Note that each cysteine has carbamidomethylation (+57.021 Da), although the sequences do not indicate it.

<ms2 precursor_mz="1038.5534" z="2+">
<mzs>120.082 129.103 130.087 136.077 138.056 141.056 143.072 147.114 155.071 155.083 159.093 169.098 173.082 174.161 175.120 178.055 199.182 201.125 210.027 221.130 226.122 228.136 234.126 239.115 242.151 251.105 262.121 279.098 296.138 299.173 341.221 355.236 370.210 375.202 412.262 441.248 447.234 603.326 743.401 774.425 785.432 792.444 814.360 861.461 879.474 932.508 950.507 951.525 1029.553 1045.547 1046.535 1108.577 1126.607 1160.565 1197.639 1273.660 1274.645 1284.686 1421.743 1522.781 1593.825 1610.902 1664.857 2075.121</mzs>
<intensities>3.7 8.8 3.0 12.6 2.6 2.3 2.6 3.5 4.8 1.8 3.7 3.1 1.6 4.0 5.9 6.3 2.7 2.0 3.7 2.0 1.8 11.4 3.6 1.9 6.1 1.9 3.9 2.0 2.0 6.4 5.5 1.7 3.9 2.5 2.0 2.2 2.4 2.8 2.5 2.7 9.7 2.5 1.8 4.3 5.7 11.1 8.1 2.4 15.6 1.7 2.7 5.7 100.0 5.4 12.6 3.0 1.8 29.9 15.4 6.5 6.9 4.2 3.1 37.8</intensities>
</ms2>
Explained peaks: Imm-F (120.08), internal AP (169.10), y1 (175.12), b2 (228.14), internal TH (239.12), internal AAV (242.15), internal HSA (296.14), internal NLA (299.17), b3 (341.22), internal NLAA (370.21), b4 (412.26), y4 (447.23), b8-H2O (774.43), y8 (785.43), b8 (792.44), b9-H2O (861.46), b9 (879.47), y9 (932.51), b10 (950.51), y10 (1029.55), y11 (1126.61), y12 (1197.64), y13 (1284.69), y14 (1421.74), y15 (1522.78), y16 (1593.83), y17 (1664.86)
Proposed peptides: {"INLAAATHSAPPFPAAVGSQR": "99%"}
PTMs: none
Monoisotopic mass: 2075.0912 Da
Intensity explained: 64%
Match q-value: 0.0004

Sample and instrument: Source organism: Homo sapiens. Proximity-labelling proteomics to find proteins interacting with the Kv1.3 potassium channel in Jurkat T cells. TurboID was fused to the N or C terminus of Kv1.3, or to a C-terminal fusion lacking the PDZ-binding motif, and stably expressed. Biotinylated proteins (streptavidin pull-down) and whole-cell proteomes were compared with untransduced control cells (n=3 per group). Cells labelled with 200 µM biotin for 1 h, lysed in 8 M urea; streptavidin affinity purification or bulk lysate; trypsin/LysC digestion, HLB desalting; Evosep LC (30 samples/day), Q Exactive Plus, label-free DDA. Conditions of this sample: strain: Jurkat clone E6-1; material: cells; medium: RPMI-1640 with 10% FBS. For digestion, trypsin was used. The software merged each recognised isotope cluster into one peak at charge 1.